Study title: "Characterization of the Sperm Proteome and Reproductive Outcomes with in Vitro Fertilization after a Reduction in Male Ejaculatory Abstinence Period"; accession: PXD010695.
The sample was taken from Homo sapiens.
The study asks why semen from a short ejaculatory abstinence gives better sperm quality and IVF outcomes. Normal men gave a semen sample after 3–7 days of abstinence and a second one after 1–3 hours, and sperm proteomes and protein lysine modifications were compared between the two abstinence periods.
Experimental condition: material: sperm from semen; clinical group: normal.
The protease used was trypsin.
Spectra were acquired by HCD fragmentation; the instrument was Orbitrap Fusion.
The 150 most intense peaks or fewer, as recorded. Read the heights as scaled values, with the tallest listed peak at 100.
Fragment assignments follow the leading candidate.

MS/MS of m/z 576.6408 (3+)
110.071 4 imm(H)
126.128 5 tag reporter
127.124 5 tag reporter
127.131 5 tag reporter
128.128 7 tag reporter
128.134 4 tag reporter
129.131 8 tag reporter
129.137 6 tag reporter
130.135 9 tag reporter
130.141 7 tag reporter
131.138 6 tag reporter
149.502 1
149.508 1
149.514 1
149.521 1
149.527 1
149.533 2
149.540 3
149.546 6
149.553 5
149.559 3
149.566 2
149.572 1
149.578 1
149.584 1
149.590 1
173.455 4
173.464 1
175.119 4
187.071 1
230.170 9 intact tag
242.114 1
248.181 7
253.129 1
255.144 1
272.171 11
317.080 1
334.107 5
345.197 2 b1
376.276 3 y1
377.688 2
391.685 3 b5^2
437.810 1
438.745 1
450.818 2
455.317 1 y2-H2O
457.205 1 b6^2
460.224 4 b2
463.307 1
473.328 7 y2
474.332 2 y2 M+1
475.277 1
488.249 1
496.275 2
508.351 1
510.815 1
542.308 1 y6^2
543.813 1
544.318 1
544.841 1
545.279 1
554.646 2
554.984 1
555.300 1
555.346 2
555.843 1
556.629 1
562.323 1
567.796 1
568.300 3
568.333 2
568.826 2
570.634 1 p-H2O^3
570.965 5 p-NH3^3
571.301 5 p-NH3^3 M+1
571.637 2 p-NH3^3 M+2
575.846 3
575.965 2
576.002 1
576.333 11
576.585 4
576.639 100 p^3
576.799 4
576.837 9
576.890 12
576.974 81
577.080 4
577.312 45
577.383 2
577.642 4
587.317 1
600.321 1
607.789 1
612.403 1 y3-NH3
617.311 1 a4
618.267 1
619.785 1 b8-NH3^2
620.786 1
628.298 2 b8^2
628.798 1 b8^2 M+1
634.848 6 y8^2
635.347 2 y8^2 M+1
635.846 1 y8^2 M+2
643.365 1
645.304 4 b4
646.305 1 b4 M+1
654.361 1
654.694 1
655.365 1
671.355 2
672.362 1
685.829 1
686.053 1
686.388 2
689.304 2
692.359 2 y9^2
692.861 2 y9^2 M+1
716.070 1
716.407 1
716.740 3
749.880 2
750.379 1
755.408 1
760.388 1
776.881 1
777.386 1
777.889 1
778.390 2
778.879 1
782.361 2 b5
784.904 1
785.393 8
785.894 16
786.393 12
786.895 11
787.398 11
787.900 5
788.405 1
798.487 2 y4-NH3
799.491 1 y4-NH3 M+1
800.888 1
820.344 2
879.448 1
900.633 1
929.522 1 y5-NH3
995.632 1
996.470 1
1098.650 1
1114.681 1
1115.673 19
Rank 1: (+229.16)-DDGQHMWRPK(+229.16) [99%]
Modified residues: a TMT 6/10/11-plex tag on the N-terminus and a TMT 6/10/11-plex tag on K10; Chemical formula: C70[13C]8H120N20[15N]2O20S; Error: +1.5 ppm; Explained intensity: 37%; Bond coverage: 7 of 9; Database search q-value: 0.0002; Protein: Diacylglycerol kinase alpha (DGKA, P23743); Species: Homo sapiens; Precursor neutral mass: 1726.901 Da; Residues whose order the peaks leave open: G3-Q4, W7-R8